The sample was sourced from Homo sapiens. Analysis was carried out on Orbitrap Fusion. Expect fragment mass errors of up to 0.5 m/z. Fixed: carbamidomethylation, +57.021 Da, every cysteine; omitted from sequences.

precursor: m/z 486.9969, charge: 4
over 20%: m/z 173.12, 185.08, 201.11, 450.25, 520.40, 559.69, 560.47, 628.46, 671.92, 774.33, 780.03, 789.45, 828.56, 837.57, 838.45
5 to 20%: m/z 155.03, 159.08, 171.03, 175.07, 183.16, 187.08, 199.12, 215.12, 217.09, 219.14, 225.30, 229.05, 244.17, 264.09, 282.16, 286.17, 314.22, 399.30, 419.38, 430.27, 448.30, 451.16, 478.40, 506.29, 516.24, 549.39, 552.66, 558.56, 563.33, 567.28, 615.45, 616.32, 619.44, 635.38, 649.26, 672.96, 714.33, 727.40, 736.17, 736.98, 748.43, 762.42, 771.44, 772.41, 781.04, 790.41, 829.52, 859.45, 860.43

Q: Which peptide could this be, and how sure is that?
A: {"TGLDSESHYR(+10)PELPAPR(+10)": "high"}

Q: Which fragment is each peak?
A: b2 159.08; y1 185.08; a3 244.17; y2 282.16; y4 450.25; y4 iso1 451.16; y8++ 478.40; y5 563.33; y10++ 628.46; y11++ 671.92; b13++ 748.43; y7-NH3 772.41; y13++ 780.03; y7 789.45; y7 iso1 790.41; y14++ 837.57